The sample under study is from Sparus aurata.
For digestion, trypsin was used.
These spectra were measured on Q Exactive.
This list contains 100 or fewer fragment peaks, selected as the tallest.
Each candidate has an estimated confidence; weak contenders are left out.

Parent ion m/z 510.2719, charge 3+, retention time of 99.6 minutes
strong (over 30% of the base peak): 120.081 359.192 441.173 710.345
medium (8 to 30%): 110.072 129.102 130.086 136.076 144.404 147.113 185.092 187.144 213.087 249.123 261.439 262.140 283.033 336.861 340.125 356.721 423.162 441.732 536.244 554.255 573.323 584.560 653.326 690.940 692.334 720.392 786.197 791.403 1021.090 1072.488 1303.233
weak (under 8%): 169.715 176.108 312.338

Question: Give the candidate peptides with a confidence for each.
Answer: DSHTIVGVFTIPDK
Confidence in the match: 0.99

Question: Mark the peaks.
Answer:
- 359.19: y3
- 120.08: F immonium
- 441.17: b4
- 710.35: b7
- 262.14: y2
- 129.10: y1-H2O
- 423.16: b4-H2O
- 147.11: y1
- 720.39: y6
- 536.24: b5-H2O
- 249.12: internal-FT
- 692.33: b7-H2O
- 110.07: H immonium
- 653.33: b6
- 554.26: b5
- 213.09: internal-PD
- 791.40: b8-H2O
- 573.32: y5
- 185.09: internal-PD-CO
- 130.09: y1-NH3
- 340.13: b3